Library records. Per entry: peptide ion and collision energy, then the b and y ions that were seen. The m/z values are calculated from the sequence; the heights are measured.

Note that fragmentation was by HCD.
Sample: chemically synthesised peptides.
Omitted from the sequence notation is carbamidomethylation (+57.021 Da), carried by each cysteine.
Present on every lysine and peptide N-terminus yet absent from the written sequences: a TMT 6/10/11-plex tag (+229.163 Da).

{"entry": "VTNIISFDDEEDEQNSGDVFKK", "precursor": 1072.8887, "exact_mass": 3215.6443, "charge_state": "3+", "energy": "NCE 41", "mass": [329.239, 367.270, 376.276, 430.286, 440.805, 490.339, 544.329, 547.852, 619.879, 657.413, 676.901, 733.534, 740.930, 770.497, 805.451, 857.529, 880.602, 979.670, 1004.598, 1094.697, 1119.625, 1151.719, 1234.652, 1238.751, 1352.794], "rel": [45, 3, 44, 28, 7, 25, 100, 2, 4, 78, 4, 13, 2, 40, 3, 17, 14, 9, 2, 4, 5, 6, 7, 5, 4], "annotation": ["b1", "y2++", "y1", "b2", "y3++", "y4++", "b3", "y5++", "y7++", "b4", "y8++", "y2", "y9++", "b5", "y10++", "b6", "y3", "y4", "b7", "y5", "b8", "y6", "b9", "y7", "y8"]}

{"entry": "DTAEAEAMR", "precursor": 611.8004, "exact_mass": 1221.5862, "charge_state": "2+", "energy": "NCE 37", "mass": [175.119, 306.159, 345.197, 377.197, 446.245, 506.239, 517.282, 577.276, 646.325, 706.319, 717.362, 777.356, 846.404, 878.404, 917.441, 1048.482], "rel": [100, 8, 40, 58, 17, 6, 21, 43, 54, 9, 42, 20, 81, 64, 61, 20], "annotation": ["y1", "y2", "b1", "y3", "b2", "y4", "b3", "y5", "b4", "y6", "b5", "y7", "b6", "y8", "b7", "b8"]}

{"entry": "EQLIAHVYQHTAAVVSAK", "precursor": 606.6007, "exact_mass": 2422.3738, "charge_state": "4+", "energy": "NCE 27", "mass": [267.676, 317.210, 376.276, 447.313, 461.271, 483.600, 487.271, 510.806, 517.282, 534.345, 540.961, 564.640, 592.337, 597.663, 600.355, 630.686, 633.413, 656.367, 659.697, 702.396, 724.896, 732.482, 775.420, 784.477, 803.519, 810.938, 846.457, 874.556, 895.991, 945.525], "rel": [4, 4, 22, 24, 5, 4, 2, 4, 14, 68, 24, 100, 7, 49, 3, 10, 38, 5, 5, 2, 4, 7, 2, 4, 5, 4, 11, 2, 12, 2], "annotation": ["y3++", "y4++", "y1", "y2", "b6++", "b10+++", "b2", "b7++", "b11+++", "y3", "b12+++", "b13+++", "b8++", "b14+++", "b3", "b15+++", "y4", "b9++", "b16+++", "y11++", "b10++", "y5", "b11++", "b5", "y6", "b12++", "b13++", "y7", "b14++", "b15++"]}

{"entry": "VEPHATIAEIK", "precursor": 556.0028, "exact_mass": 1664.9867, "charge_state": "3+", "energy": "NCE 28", "mass": [346.700, 376.276, 382.219, 432.742, 458.281, 489.285, 489.360, 524.803, 555.334, 556.337, 589.324, 604.864, 618.402, 689.440, 692.393, 802.524, 903.571], "rel": [7, 5, 6, 12, 3, 3, 5, 5, 1, 100, 5, 2, 6, 9, 1, 2, 2], "annotation": ["b4++", "y1", "b5++", "b6++", "b2", "b7++", "y2", "b8++", "b3", "y8++", "b9++", "y9++", "y3", "y4", "b4", "y5", "y6"]}

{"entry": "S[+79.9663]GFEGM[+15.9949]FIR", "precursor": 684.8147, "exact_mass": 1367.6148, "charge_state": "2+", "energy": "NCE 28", "mass": [175.119, 288.203, 397.169, 435.271, 601.258, 639.328, 730.301, 768.371, 787.323, 915.439, 934.358, 972.461, 1081.426, 1194.510], "rel": [100, 16, 96, 18, 25, 85, 58, 19, 13, 10, 25, 49, 23, 17], "annotation": ["y1", "y2", "b1", "y3", "b3", "y5", "b4", "y6", "b5", "y7", "b6", "y8", "b7", "b8"]}

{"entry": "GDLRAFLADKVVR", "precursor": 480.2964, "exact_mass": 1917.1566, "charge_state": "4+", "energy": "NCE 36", "mass": [175.119, 287.192, 336.206, 365.760, 402.219, 423.274, 458.793, 468.628, 501.800, 506.322, 515.335, 515.977, 548.999, 582.022, 588.869, 594.832, 624.387], "rel": [12, 1, 3, 11, 60, 2, 5, 1, 1, 100, 6, 6, 5, 5, 5, 6, 7], "annotation": ["y1", "b1", "b4++", "y4++", "b2", "y5++", "y6++", "y10+++", "b7++", "y11+++", "y7++", "b10+++", "b11+++", "b12+++", "y8++", "b9++", "y9++"]}

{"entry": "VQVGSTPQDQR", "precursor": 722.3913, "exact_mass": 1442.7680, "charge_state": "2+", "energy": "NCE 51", "mass": [175.119, 303.178, 329.239, 418.204, 457.297, 556.366, 613.387, 643.316, 700.419, 801.467, 888.417], "rel": [52, 100, 59, 2, 61, 11, 19, 8, 11, 2, 2], "annotation": ["y1", "y2", "b1", "y3", "b2", "b3", "b4", "y5", "b5", "b6", "y8"]}